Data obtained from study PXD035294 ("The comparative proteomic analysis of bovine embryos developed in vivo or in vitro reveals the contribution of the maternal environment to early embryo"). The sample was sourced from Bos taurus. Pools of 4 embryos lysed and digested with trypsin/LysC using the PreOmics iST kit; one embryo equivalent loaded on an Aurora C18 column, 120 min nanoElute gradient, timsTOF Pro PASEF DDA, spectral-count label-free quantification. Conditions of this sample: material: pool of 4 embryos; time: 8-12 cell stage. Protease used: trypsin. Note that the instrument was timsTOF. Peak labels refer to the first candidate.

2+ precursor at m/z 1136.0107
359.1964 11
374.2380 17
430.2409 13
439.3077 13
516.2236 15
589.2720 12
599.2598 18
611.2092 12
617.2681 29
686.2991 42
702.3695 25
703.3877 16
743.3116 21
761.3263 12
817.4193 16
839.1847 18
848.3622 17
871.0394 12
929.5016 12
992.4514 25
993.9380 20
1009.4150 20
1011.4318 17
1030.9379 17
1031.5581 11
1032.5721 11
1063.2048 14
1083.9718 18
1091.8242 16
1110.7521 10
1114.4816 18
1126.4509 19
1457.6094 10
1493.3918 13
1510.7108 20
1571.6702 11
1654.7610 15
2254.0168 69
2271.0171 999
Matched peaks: y3 (374.24), y6 (702.37), y8 (929.50), y13 (1510.71), y15 (1654.76), y18^2 (992.45), b5 (516.22), b6 (617.27), b8 (761.33), b9 (848.36), b10 (1011.43), b11 (1126.45), y20-NH3^2 (1083.97), b6-H2O (599.26), b7-H2O (686.30), b8-H2O (743.31), p (2271.02)
Possible peptides:
1) SAEDLTSGSYDDTLNAEQVQK (almost certain, 99%)
PTMs: none
Formula: C93H147N25O41
Calculated mass: 2270.0186 Da
Share of listed intensity explained: 79%
Bond coverage: 10 of 20
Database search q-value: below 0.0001
Taxon: Bos taurus
Observed mass: 2270.007 Da
Residues whose order the peaks leave open: S1-E3, D4-L5, S7-G8, D12-T13, L14-N15, A16-Q18, V19-K21